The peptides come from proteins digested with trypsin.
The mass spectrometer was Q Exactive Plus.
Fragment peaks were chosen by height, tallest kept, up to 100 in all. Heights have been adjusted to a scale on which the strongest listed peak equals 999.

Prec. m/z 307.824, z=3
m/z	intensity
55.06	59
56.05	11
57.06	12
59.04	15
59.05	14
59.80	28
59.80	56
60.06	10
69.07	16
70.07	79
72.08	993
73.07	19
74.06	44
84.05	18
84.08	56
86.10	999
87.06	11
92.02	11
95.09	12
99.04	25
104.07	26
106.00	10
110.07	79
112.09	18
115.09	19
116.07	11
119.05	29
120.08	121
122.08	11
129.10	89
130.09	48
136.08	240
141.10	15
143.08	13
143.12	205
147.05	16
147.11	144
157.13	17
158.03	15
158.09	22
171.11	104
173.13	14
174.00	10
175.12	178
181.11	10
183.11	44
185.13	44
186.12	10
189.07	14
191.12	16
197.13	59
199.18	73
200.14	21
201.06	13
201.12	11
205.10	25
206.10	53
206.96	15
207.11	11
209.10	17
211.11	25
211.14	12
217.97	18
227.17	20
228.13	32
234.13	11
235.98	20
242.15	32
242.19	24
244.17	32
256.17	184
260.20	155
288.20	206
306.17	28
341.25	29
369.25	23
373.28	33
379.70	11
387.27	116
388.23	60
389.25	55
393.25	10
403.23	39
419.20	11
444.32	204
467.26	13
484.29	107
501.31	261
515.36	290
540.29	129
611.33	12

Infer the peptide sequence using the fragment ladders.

The 3+ precursor ion, m/z 307.824, has neutral mass 920.450 Da.

Start at 19.018 (water plus a proton) and follow the y series from the C-terminus:
y1 175.12: +156.10 = R
y2 288.20: +113.08 = L/I
y3 403.23: +115.03 = D
y4 540.29: +137.06 = H
y5 611.33: +71.04 = A
MH+ minus the last y ion: 310.13 = a mass that would fit F + Y

These singly charged ions give only part of the sequence: [310.13]AHDLR. Each L may be isoleucine.

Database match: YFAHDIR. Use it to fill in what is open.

YF accounts for the 310.13 gap (calc. 310.132).
Its calculated mass is 920.450 Da, and the precursor gives 920.450.

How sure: secure, 99%
What each peak is: {"86.10": "imm L/I", "136.08": "imm Y", "288.20": "y2", "175.12": "y1", "540.29": "y4", "120.08": "imm F", "110.07": "imm H", "403.23": "y3", "306.17": "y5^2+", "158.09": "y1-17", "112.09": "imm R-17", "611.33": "y5", "379.70": "y6^2+"}